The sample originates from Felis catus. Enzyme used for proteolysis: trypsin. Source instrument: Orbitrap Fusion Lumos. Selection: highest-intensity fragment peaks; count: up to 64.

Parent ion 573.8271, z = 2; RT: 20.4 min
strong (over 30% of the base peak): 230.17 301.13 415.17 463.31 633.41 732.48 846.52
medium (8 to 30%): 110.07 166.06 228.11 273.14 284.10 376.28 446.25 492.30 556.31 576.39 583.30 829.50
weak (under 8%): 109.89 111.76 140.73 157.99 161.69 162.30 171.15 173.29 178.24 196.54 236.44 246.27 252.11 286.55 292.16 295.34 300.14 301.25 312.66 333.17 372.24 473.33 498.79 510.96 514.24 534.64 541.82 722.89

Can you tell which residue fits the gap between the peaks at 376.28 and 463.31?
The residue matching the gap of 87.03 is serine (S), residue mass 87.03.

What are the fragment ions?
110.07 = H immonium, 230.17 = tag ion, 252.11 = int. HN, 273.14 = a(2), 301.13 = b(2), 376.28 = y(1), 415.17 = b(3), 463.31 = y(2), 492.30 = y(7)++, 514.24 = b(4), 576.39 = y(3), 633.41 = y(4), 732.48 = y(5), 829.50 = y(6)-NH3, 846.52 = y(6)

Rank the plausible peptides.
YHNVGLSK[TMT6plex]
Confidence: 99%

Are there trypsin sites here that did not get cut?
The peptide contains none.

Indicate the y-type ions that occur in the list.
y1, y2, y3, y4, y5, y6 and y7.

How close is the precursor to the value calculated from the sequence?
The calculated m/z is 573.8271, so the error is 0.0 ppm.

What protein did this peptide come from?
RRM domain-containing protein (HNRNPD, A0ABI7Z1L1), residues 445 to 452.